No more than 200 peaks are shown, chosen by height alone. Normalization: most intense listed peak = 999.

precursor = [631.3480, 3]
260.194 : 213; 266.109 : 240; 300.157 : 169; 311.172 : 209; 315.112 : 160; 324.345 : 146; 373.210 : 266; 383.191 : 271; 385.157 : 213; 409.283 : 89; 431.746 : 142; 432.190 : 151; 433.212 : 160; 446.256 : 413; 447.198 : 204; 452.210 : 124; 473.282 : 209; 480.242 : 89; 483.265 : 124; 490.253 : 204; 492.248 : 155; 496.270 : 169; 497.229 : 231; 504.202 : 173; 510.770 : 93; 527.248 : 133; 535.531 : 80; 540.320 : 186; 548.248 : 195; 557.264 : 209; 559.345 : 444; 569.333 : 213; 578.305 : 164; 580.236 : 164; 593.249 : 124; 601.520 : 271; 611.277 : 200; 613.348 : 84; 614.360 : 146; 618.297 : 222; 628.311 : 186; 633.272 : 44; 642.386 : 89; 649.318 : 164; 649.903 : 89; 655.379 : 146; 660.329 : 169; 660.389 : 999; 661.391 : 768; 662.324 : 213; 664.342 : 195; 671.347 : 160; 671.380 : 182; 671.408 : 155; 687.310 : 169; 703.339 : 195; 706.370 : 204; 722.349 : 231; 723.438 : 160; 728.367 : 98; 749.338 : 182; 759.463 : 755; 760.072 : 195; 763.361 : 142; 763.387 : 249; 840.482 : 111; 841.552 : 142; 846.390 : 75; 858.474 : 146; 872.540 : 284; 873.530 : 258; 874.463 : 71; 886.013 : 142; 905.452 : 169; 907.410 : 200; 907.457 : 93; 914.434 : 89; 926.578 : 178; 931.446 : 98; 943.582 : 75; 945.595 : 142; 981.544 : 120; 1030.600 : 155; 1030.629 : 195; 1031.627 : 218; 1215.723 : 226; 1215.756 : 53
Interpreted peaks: y2 +LK 260.194, y4 +GE 446.256, y5 +L 559.345, y6 +T 660.389, y7 +V 759.463, y8 +L 872.540, y9 +A 943.582, y10 +S 1030.600, b8 749.338, y6-H2O 642.386, b6-H2O 497.229, b10-H2O 931.446, y6 iso1 661.391
Call: GVEATGYALSALVTLGELK (confidence 99%)
Calculated monoisotopic mass: 1891.0302 Da
Mass error: -4.3 ppm
Matched intensity: 28%
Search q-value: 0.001
Order not shown by the fragments: G1-A8, G16-E17, L18-K19

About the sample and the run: Enzyme used for proteolysis: trypsin. Measurements were performed with timsTOF Pro as the instrument.